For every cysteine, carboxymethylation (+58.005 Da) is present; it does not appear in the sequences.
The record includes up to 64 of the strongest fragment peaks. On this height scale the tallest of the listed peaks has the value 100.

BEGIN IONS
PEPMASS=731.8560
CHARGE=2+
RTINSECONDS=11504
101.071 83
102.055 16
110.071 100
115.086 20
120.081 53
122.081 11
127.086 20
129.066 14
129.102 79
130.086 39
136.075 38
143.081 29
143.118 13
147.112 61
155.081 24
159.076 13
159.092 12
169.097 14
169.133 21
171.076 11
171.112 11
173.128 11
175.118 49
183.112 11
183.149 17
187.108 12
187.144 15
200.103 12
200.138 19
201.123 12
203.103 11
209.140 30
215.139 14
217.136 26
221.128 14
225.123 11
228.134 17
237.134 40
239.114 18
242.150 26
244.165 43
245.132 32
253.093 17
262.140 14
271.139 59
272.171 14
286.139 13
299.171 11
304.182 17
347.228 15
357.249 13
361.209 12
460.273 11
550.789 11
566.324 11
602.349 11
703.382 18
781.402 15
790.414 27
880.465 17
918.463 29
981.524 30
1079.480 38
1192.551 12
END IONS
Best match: AAQLCGAGMAAVVDK, 0.99
Formula: C60H103N17O21S2 | Calculated monoisotopic mass: 1461.6956 Da | Error: +1.3 ppm | Backbone bonds with an ion: 10 of 14 | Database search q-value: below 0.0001 | Neutral mass: 1461.697 Da | Order not shown by the fragments: G6-A7, G8-M9
Ions assigned: 101.071 immonium Q; 115.086 a2; 129.102 y1-H2O; 130.086 y1-NH3; 143.081 b2; 147.112 y1; 242.150 internal AAV; 262.140 y2; 271.139 b3; 361.209 y3; 460.273 y4; 602.349 y6; 790.414 y8; 918.463 y10; 1079.480 y11; 1192.551 y12

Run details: Species in the dataset: Callithrix jacchus and Mus musculus. Experimental condition: health: normal; time: adult; extract: postsynaptic density fraction. The protease here was trypsin. Instrument = Q Exactive HF-X; fragmentation = HCD.